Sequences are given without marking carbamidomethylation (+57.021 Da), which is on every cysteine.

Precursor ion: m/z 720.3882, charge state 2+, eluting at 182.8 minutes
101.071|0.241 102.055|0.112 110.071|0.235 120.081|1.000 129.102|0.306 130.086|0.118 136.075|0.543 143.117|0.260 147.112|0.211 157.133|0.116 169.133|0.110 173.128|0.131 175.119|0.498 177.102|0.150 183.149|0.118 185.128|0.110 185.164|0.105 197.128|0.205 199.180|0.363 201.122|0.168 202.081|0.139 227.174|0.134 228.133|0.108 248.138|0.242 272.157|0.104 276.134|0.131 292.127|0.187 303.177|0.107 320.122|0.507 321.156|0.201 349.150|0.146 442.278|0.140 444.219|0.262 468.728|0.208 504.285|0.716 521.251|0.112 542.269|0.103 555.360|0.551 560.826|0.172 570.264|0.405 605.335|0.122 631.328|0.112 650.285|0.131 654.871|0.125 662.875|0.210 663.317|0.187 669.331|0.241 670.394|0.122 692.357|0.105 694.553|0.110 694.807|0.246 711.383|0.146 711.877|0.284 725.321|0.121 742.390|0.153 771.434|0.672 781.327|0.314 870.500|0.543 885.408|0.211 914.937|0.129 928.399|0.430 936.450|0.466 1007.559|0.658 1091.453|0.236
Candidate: N(deam)GFIHVTDLGPLR
Certainty: confident
Alternative assignments: none found
Modifications: deamidation on N1 | Theoretical neutral mass: 1438.7569 Da | Mass error: +3.5 ppm | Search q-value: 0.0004 | Precursor neutral mass: 1438.762 Da | Residues the ladder does not order: G2-F3, G10-L12
Peaks accounted for: 110.071 = imm(H); 120.081 = imm(F); 173.128 = internal VT-CO; 175.119 = y1; 201.122 = internal VT; 292.127 = a3; 320.122 = b3; 442.278 = y4; 504.285 = y9++; 542.269 = a5; 555.360 = y5; 560.826 = y10++; 570.264 = b5; 662.875 = y12++; 669.331 = b6; 670.394 = y6; 711.383 = prec-H2O++; 711.877 = prec-NH3++; 771.434 = y7; 870.500 = y8; 885.408 = b8; 1007.559 = y9

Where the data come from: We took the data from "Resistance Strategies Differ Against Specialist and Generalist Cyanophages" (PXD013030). The sample: organism: Synechococcus; treatment: cyanophage infection. Digestion of the proteins employed trypsin. Tandem mass spectra were obtained on Q Exactive by means of HCD fragmentation.